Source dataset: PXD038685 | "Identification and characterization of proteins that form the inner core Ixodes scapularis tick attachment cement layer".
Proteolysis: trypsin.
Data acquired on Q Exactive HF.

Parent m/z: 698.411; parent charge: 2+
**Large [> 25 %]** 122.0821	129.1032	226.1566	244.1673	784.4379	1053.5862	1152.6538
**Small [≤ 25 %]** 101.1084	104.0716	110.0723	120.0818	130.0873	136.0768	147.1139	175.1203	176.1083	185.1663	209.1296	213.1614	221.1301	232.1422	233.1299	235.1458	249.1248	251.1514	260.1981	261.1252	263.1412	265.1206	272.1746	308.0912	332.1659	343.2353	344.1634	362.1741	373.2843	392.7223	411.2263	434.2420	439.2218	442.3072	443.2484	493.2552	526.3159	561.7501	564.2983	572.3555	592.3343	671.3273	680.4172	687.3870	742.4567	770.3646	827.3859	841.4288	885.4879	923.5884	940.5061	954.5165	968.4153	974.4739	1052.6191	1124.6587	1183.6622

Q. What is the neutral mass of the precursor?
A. Neutral mass: 1394.807 Da; formula: (m/z − 1.00728) × 2.

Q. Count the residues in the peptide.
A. Residue count: 12.

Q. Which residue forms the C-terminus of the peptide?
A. Lysine (K)

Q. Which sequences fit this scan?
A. IVMELRPDVVPK (secure, 99%)

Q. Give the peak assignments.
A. 101.1084 = Imm-K, 129.1032 = y1-H2O, 130.0873 = y1-NH3, 147.1139 = y1, 185.1663 = a2, 213.1614 = b2, 226.1566 = y2-H2O, 244.1673 = y2, 343.2353 = y3, 411.2263 = int. PDVV, 442.3072 = y4, 592.3343 = y10++, 954.5165 = b8, 1052.6191 = y9, 1053.5862 = b9, 1124.6587 = a10, 1152.6538 = b10, 1183.6622 = y10

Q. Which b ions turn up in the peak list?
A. b2, b8, b9 and b10.

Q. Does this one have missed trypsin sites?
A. It has none.

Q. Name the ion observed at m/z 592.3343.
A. You are looking at y10++ at m/z 592.3343, which corresponds to the last 10 residues (MELRPDVVPK), charge 2+.